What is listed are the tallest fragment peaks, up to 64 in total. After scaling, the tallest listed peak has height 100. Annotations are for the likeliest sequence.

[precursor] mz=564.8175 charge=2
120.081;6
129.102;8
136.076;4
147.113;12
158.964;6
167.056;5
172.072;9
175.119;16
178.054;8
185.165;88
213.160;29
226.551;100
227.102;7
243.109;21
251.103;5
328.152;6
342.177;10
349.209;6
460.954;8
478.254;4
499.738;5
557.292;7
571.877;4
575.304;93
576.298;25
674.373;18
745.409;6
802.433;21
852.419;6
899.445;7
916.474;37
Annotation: {"y1": 147.11, "y3": 349.21, "y4": 478.25, "y5": 575.30, "y7": 745.41, "y8": 802.43, "y9": 916.47, "b2": 213.16, "y1-H2O": 129.10, "y5-H2O": 557.29, "y9-NH3": 899.45, "a2": 185.17, "NG internal": 172.07, "PE internal": 227.10, "PET internal": 328.15, "NGGI internal": 342.18}
Suggested sequence: IVNGGIPETTK
Match confidence: 0.50
Other possibilities: LVNGAVPETTK 0.40
Precursor neutral mass: 1127.620 Da

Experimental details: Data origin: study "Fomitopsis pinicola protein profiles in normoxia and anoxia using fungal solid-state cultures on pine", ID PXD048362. The sample comes from Fomitopsis pinicola. The proteins had been digested by trypsin. Instrument = Orbitrap Exploris 480.